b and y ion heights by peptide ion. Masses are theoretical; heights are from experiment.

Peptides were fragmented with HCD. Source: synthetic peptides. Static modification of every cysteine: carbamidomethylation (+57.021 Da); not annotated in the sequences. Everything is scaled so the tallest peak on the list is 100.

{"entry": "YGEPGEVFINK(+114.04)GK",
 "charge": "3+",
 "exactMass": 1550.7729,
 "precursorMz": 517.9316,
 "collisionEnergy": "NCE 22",
 "mz_values": [147.113, 204.134, 221.092, 280.661, 337.203, 350.135, 410.737, 446.272, 447.187, 460.272, 560.315, 601.830, 633.251, 666.351, 673.399, 674.830, 694.862, 732.320, 820.468, 879.388, 919.536, 992.472],
 "intensity_values": [7, 13, 20, 3, 21, 20, 39, 11, 4, 10, 100, 100, 41, 8, 66, 5, 21, 75, 54, 53, 4, 4],
 "ann": ["y1", "y2", "b2", "y4(2+)", "y5(2+)", "b3", "y6(2+)", "y3", "b4", "y7(2+)", "y4", "y10(2+)", "b6", "y11(2+)", "y5", "b11(2+)", "y12(2+)", "b7", "y6", "b8", "y7", "b9"]}

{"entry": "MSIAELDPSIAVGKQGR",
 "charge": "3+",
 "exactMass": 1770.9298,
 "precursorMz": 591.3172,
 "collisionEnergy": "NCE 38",
 "mz_values": [175.119, 219.080, 232.140, 273.161, 332.164, 358.214, 360.199, 403.201, 414.756, 458.272, 488.294, 506.799, 545.315, 564.312, 620.854, 644.384, 715.421, 720.894, 828.505, 915.537, 1012.590, 1127.617, 1240.701],
 "intensity_values": [11, 27, 5, 2, 7, 4, 8, 1, 9, 5, 7, 66, 50, 8, 5, 37, 74, 2, 20, 24, 100, 16, 2],
 "ann": ["y1", "b2", "y2", "y5(2+)", "b3", "y7(2+)", "y3", "b4", "y8(2+)", "y9(2+)", "y4", "y10(2+)", "y5", "y11(2+)", "y12(2+)", "y6", "y7", "y14(2+)", "y8", "y9", "y10", "y11", "y12"]}

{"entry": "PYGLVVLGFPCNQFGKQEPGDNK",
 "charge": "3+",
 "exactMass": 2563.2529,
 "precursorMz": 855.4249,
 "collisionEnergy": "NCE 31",
 "mz_values": [147.113, 261.123, 261.156, 318.145, 376.183, 431.229, 433.204, 530.257, 629.366, 659.299, 681.326, 742.450, 761.341, 787.358, 799.471, 809.868, 883.402, 911.912, 915.453, 946.540, 968.455, 972.474, 1018.009, 1067.523, 1119.543, 1124.065, 1152.576, 1234.107, 1247.601, 1361.644, 1521.675, 1618.728, 1765.796, 1822.818, 1935.902],
 "intensity_values": [5, 37, 48, 97, 3, 79, 3, 90, 34, 13, 2, 11, 4, 10, 9, 100, 17, 40, 6, 6, 31, 22, 29, 16, 19, 1, 10, 2, 3, 6, 5, 29, 2, 4, 1],
 "ann": ["y1", "b2", "y2", "b3", "y3", "b4", "y4", "y5", "b6", "y6", "y12(2+)", "b7", "y13(2+)", "y7", "b8", "y14(2+)", "y15(2+)", "y16(2+)", "y8", "b9", "y17(2+)", "y9", "b18(2+)", "y19(2+)", "y10", "y20(2+)", "y21(2+)", "y22(2+)", "y11", "y12", "y13", "y14", "y15", "y16", "y17"]}

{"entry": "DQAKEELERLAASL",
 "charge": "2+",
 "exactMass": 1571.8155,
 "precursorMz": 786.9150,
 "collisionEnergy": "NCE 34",
 "mz_values": [132.102, 219.134, 244.093, 290.171, 315.130, 443.225, 474.292, 550.273, 572.267, 606.815, 629.854, 630.393, 642.333, 677.852, 701.310, 721.368, 729.402, 759.436, 814.394, 872.520, 943.437, 1001.563, 1099.538, 1130.605, 1212.622, 1258.700, 1283.659, 1329.737, 1354.696],
 "intensity_values": [7, 20, 100, 4, 29, 2, 1, 15, 13, 7, 19, 16, 14, 14, 5, 10, 5, 21, 2, 25, 1, 41, 4, 73, 1, 23, 2, 15, 1],
 "ann": ["y1", "y2", "b2", "y3", "b3", "b4", "y5", "b9(2+)", "b5", "b10(2+)", "y11(2+)", "y6", "b11(2+)", "b12(2+)", "b6", "b13(2+)", "y13(2+)", "y7", "b7", "y8", "b8", "y9", "b9", "y10", "b10", "y11", "b11", "y12", "b12"]}